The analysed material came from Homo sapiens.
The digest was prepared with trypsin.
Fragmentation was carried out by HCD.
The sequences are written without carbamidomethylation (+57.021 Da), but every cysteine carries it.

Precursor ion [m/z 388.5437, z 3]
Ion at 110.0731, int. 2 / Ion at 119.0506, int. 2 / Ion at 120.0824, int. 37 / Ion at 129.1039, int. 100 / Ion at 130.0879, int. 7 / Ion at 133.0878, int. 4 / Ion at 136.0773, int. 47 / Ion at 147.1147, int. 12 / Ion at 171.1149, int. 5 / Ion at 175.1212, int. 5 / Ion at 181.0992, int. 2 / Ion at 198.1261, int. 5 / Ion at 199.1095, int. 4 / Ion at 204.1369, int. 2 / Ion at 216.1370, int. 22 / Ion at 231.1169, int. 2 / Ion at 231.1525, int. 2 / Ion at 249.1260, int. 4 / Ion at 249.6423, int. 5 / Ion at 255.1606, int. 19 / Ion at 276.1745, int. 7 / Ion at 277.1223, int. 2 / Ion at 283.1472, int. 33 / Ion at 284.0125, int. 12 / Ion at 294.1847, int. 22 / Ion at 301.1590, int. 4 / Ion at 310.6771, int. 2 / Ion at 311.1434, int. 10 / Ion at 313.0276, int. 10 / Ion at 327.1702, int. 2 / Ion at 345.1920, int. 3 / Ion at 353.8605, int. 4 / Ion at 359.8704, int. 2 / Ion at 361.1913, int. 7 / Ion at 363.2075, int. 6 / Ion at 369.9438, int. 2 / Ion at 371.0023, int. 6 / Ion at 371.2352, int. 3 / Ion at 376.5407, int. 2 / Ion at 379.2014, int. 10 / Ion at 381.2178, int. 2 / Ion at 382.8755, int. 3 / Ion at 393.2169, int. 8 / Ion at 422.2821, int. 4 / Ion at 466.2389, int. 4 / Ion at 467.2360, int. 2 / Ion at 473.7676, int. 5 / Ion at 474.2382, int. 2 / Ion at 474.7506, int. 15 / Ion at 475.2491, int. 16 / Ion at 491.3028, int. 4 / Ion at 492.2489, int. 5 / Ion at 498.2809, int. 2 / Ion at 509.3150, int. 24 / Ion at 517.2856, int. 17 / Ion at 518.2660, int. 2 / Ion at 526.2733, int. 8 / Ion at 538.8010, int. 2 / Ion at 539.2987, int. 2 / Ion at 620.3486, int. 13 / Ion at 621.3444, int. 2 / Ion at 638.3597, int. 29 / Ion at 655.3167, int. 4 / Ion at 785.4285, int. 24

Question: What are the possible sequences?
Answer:
- SKYFESKFK: 99%

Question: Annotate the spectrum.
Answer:
  129.1039 y1-H2O+
  136.0773 immonium Y
  120.0824 immonium F
  283.1472 internal YF-CO
  638.3597 y5+
  509.3150 y4+
  785.4285 y6+
  216.1370 b2+
  294.1847 y2+
  255.1606 y4++
  475.2491 y7++ M+1
  474.7506 y7++
  620.3486 y5-H2O+
  147.1147 y1+
  379.2014 b3+
  311.1434 internal YF
  526.2733 b4+
  393.2169 y6++
  276.1745 y2-H2O+
  130.0879 y1-NH3+
  361.1913 b3-H2O+
  363.2075 internal SKF
  198.1261 b2-H2O+
  492.2489 internal FESK
  422.2821 y3+
  491.3028 y4-H2O+
  199.1095 b2-NH3+
  655.3167 b5+
  466.2389 y7-NH3++
  249.1260 internal FE-CO
  539.2987 y8++ M+1
  277.1223 internal FE
  181.0992 b3-H2O++
  498.2809 a4+
  538.8010 y8++
  310.6771 y5-H2O++

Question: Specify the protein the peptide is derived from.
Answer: CD48 antigen (CD48, P09326), residues 74 to 82.